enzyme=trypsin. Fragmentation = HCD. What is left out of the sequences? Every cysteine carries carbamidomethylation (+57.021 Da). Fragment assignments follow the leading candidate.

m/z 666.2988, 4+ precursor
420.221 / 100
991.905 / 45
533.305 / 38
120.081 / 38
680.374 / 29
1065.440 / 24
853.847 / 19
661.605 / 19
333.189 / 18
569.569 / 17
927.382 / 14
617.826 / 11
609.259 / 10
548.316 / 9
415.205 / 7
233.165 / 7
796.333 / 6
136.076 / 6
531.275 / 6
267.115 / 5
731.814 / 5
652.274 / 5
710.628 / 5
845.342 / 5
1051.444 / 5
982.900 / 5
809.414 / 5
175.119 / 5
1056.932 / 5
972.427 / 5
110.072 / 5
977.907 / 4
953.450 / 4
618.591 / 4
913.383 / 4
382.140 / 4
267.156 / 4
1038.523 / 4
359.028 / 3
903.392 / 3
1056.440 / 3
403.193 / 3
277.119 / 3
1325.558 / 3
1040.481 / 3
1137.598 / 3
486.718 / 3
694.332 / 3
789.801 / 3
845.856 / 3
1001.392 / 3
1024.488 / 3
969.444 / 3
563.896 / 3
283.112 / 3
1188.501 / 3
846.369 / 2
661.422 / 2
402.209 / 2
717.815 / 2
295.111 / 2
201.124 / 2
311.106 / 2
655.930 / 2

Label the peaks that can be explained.
ion	m/z
imm H	110.072
imm F	120.081
imm Y	136.076
y1	175.119
internal IS	201.124
y5^2	267.156
internal FE	277.119
y3	333.189
y4-H2O	402.209
y4-NH3	403.193
y4	420.221
b7^2	486.718
b4	531.275
y5	533.305
b13^3	569.569
b14^3	618.591
b15^3	661.605
y6	680.374
b5	694.332
b16^3	710.628
b11^2	731.814
b12^2	796.333
y7	809.414
b13-NH3^2	845.342
b13^2	853.847
y15^2	903.392
b14^2	927.382
b7	972.427
b15-H2O^2	982.900
b15^2	991.905
b16-H2O^2	1056.440
b16-NH3^2	1056.932
b16^2	1065.440
b9	1188.501
b10	1325.558

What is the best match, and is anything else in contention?
KRMDYYDSEHHEDFEFISGTR
P(correct): 0.99

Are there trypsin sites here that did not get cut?
2 (after K1 and R2).

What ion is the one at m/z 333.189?
That peak, m/z 333.189, is y3: the last 3 residues (GTR), charge 1+.

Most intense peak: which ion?
At m/z 420.221: y4, corresponding to the last 4 residues (SGTR), charge 1+.

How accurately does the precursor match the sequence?
The error is +4.0 ppm relative to the theoretical m/z of 666.2961.